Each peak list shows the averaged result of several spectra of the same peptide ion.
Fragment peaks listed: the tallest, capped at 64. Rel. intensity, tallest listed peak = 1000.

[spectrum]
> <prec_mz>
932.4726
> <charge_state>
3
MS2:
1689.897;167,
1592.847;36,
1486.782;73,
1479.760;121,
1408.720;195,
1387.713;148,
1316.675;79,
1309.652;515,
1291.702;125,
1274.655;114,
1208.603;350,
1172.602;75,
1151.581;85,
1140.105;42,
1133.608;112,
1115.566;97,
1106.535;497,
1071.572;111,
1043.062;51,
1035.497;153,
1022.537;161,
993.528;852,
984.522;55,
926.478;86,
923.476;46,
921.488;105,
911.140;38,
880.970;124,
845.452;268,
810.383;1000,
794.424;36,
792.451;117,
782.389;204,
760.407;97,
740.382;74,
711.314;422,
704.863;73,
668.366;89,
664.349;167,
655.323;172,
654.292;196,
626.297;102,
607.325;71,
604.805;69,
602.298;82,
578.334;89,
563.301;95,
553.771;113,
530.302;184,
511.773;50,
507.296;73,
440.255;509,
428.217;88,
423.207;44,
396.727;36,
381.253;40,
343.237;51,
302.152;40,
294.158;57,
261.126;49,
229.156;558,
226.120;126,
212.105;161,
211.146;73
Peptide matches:
1) Q[Gln->pyro-Glu]IYEHGVPQAPLAVTGETEKTGTMVR, firm, 99%
Formula: C122H195N33O40S; Theoretical neutral mass: 2794.3960 Da; Intensity explained: 76%; Bonds covered: 17 of 25; Protein: DNA gyrase subunit B (gyrB, P0AES6); Location: 143-168; Species: Escherichia coli; Stretches of unproven order: Q1-E4, P8-Q9, G22-R26
Peaks accounted for:
563.301	y5
664.349	y6
792.451	y7
396.727	y7²⁺
921.488	y8
1022.537	y9
511.773	y9²⁺
1151.581	y10
1208.603	y11
604.805	y11²⁺
1309.652	y12
655.323	y12²⁺
1408.720	y13
704.863	y13²⁺
1479.760	y14
740.382	y14²⁺
1592.847	y15
1689.897	y16
845.452	y16²⁺
880.970	y17²⁺
993.528	y19²⁺
1043.062	y20²⁺
1071.572	y21²⁺
1140.105	y22²⁺
654.292	b5
711.314	b6
810.383	b7
1035.497	b9
1106.535	b10
553.771	b10²⁺
602.298	b11²⁺
1316.675	b12
1387.713	b13
1486.782	b14
794.424	b15²⁺
984.522	y19-H2O²⁺
626.297	a5
782.389	a7
926.478	parent-H2O³⁺
211.146	internal PL
226.120	internal PQ
294.158	internal HGV
381.253	internal PLAV
423.207	internal EHGV
507.296	internal PQAPL
578.334	internal PQAPLA

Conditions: Sampled organism(s): Escherichia coli. Fragmentation = HCD.